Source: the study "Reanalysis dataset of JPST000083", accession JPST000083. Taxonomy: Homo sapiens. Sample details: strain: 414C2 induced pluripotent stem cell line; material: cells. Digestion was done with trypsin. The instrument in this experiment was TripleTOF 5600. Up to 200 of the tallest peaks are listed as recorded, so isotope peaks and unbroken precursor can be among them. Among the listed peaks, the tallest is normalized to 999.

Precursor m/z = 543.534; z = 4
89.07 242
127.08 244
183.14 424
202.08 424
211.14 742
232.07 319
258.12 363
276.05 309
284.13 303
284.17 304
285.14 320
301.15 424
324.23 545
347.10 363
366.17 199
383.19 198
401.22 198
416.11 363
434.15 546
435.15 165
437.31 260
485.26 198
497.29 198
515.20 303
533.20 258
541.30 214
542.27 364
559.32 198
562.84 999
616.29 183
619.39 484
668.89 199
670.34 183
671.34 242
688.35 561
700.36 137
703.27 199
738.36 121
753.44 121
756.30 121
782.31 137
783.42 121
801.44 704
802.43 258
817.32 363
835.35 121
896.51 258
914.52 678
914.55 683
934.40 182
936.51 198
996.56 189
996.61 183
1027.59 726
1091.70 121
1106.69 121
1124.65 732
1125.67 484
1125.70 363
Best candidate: AC(cam)DSVTSNVLPLLLEQFHK
How sure: high
Formula: C96H155N25O30S | Theoretical neutral mass: 2170.1092 Da | Intensity explained: 38% | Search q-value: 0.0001 | Protein: MMS19 nucleotide excision repair protein homolog (MMS19, Q96T76) | Location: 385-403 | Taxon: Homo sapiens | Neutral mass: 2170.107 Da | Order taken from the database: A1-C2, S4-V5, T6-N8, E15-F17, H18-K19
Ion assignments:
232.07	b2
284.17	y2
347.10	b3
401.22	y6++
437.31	internal LPLL
515.20	b5-H2O
533.20	b5
562.84	y9++
668.89	y11++
670.34	y5-H2O
688.35	y5
703.27	b7-H2O
783.42	y6-H2O
817.32	b8-H2O
896.51	y7-H2O
914.52	y7
934.40	b9
1027.59	y8
1124.65	y9